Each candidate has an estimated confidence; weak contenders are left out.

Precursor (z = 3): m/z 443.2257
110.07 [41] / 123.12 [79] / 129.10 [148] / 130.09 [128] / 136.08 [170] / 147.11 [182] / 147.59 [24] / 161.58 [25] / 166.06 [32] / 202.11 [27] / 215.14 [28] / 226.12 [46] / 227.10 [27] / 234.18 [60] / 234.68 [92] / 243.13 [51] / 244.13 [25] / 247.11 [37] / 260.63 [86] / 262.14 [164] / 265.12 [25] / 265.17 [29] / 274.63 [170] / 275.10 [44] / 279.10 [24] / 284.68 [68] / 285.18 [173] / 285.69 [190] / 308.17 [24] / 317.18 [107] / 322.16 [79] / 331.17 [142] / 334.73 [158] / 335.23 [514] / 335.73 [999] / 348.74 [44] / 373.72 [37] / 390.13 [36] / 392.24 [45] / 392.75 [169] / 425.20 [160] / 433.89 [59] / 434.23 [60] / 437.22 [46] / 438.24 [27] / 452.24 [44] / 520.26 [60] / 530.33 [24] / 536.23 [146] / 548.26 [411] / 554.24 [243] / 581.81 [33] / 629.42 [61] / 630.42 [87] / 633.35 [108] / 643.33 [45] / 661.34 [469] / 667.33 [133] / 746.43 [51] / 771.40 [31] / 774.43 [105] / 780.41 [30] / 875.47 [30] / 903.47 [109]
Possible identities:
1) [Formyl]-HRPELIEYDK | 0.90
Modifications: formylation on the N-terminus; Monoisotopic mass: 1326.6568 Da; Precursor error: -1.2 ppm; Explained intensity: 51%; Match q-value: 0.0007; Organism: Homo sapiens; Precursor neutral mass: 1326.655 Da
Ions assigned:
110.07 [41] imm. H / 123.12 [79] ? / 129.10 [148] y1-H2O+ / 130.09 [128] y1-NH3+ / 136.08 [170] imm. Y / 147.11 [182] y1+ / 147.59 [24] ? / 161.58 [25] b2++ / 166.06 [32] b1+ / 202.11 [27] ? / 215.14 [28] internal-EL-CO / 226.12 [46] ? / 227.10 [27] internal-PE / 234.18 [60] ? / 234.68 [92] ? / 243.13 [51] internal-EL / 244.13 [25] y2-H2O+ / 247.11 [37] ? / 260.63 [86] ? / 262.14 [164] y2+ / 265.12 [25] ? / 265.17 [29] ? / 274.63 [170] b4++ / 275.10 [44] ? / 279.10 [24] internal-YD / 284.68 [68] ? / 285.18 [173] ? / 285.69 [190] ? / 308.17 [24] ? / 317.18 [107] ? / 322.16 [79] b2+ / 331.17 [142] b5++ / 334.73 [158] ? / 335.23 [514] ? / 335.73 [999] ? / 348.74 [44] ? / 373.72 [37] ? / 390.13 [36] ? / 392.24 [45] ? / 392.75 [169] ? / 425.20 [160] y3+ / 433.89 [59] ? / 434.23 [60] ? / 437.22 [46] precursor-H2O+++ / 438.24 [27] ? / 452.24 [44] b7++ / 520.26 [60] a4+ / 530.33 [24] ? / 536.23 [146] y4-H2O+ / 548.26 [411] b4+ / 554.24 [243] y4+ / 581.81 [33] y9++ / 629.42 [61] ? / 630.42 [87] ? / 633.35 [108] a5+ / 643.33 [45] b5-H2O+ / 661.34 [469] b5+ / 667.33 [133] y5+ / 746.43 [51] a6+ / 771.40 [31] ? / 774.43 [105] b6+ / 780.41 [30] y6+ / 875.47 [30] a7+ / 903.47 [109] b7+

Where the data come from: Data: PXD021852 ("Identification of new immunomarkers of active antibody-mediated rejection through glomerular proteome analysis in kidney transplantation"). Species of origin: Homo sapiens. Digestion enzyme: trypsin. Note that the instrument was Orbitrap Fusion Lumos.